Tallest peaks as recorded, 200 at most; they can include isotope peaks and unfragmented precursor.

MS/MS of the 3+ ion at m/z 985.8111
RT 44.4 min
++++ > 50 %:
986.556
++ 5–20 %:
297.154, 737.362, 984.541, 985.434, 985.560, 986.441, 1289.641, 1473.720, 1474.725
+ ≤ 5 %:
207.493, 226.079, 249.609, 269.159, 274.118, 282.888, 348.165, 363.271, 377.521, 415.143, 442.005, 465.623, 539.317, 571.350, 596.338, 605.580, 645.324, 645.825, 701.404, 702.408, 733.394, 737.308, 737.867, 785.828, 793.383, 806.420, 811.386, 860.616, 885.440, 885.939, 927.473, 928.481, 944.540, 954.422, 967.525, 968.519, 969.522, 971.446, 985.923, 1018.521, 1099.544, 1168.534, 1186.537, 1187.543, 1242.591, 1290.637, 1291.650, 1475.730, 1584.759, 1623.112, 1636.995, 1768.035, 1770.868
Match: FGGGGPPSTAAASQPAQPSPSSPTSHGPPPTK (confidence 90%)
Elemental formula: C128H195N37O44; Calculated monoisotopic mass: 2954.4159 Da; Mass error: -1.5 ppm; Backbone bonds with an ion: 9 of 31; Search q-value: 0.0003; Source protein: UBX domain protein 1 (ubxn1, A0A671WJR7); Residues: 193-224; Protein's organism: Sparus aurata; Order not fixed by the main ion series: F1-T9, S13-Q14, P15-Q17, P18-S19, P20-S22, P23-S25, P28-K32
Fragment matches:
297.154 int. QPA
539.317 y5
596.338 y6
645.324 y13^2
645.825 y13^2 13C
733.394 y7
737.362 y15^2
737.867 y15^2 13C
885.440 y18^2
885.939 y18^2 13C
971.446 b12
1018.521 y10
1099.544 y23^2
1168.534 b14-H2O
1186.537 b14
1187.543 b14 13C
1289.641 y13
1290.637 y13 13C
1291.650 y13 13C2
1473.720 y15
1474.725 y15 13C
1475.730 y15 13C2
1584.759 y16-NH3

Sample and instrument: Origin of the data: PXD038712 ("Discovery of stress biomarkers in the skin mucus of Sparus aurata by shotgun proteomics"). The material is from Sparus aurata. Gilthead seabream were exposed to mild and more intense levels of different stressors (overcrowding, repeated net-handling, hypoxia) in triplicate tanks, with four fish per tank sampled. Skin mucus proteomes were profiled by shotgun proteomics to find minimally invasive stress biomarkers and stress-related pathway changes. Sample details: material: skin mucus; treatment: hypoxia. Protease: trypsin. The data come from Q Exactive.